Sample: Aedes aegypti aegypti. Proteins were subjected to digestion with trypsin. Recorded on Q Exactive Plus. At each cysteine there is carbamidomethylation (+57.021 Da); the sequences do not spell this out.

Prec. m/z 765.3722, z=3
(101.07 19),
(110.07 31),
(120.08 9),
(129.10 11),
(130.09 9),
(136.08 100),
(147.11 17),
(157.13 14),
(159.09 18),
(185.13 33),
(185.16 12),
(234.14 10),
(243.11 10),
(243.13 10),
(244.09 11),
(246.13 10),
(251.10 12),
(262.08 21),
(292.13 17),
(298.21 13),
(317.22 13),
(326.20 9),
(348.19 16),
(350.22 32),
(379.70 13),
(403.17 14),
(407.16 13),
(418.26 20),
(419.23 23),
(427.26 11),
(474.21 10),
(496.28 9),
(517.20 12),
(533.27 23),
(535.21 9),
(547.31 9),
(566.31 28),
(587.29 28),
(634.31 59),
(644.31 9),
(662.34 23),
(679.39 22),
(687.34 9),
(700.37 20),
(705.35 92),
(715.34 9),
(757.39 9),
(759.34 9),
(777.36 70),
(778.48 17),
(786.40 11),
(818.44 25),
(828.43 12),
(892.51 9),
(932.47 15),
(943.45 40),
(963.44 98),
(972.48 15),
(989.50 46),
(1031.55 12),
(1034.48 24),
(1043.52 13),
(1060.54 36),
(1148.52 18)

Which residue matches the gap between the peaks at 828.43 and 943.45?
Delta = 115.02; match: aspartate (D) (residue mass 115.03).

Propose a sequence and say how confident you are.
LAIECIGADYQAGNLATNANSK, secure, 99%

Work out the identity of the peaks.
| m/z | ion |
|---|---|
| 147.11 | y1 |
| 234.14 | y2 |
| 348.19 | y3 |
| 419.23 | y4 |
| 533.27 | y5 |
| 634.31 | y6 |
| 705.35 | y7 |
| 818.44 | y8 |
| 932.47 | y9 |
| 989.50 | y10 |
| 1060.54 | y11 |
| 185.13 | b2 |
| 298.21 | b3 |
| 427.26 | b4 |
| 587.29 | b5 |
| 700.37 | b6 |
| 757.39 | b7 |
| 828.43 | b8 |
| 943.45 | b9 |
| 129.10 | y1-H2O |
| 130.09 | y1-NH3 |
| 687.34 | y7-H2O |
| 972.48 | y10-NH3 |
| 1043.52 | y11-NH3 |
| 157.13 | a2 |
| 243.11 | internal AGN |
| 243.13 | internal IE |
| 244.09 | internal GAD |
| 292.13 | internal YQ |
| 403.17 | internal IEC |
| 407.16 | internal DYQ |
| 101.07 | Q immonium |
| 136.08 | Y immonium |

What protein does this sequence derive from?
AAEL000796-PA (AaeL_AAEL000796, Q17N11), residues 228 to 249; the same sequence is also encoded elsewhere (other genes: 1).

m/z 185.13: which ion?
The ion at m/z 185.13 is b2, corresponding to the first 2 residues (LA), charge 1+.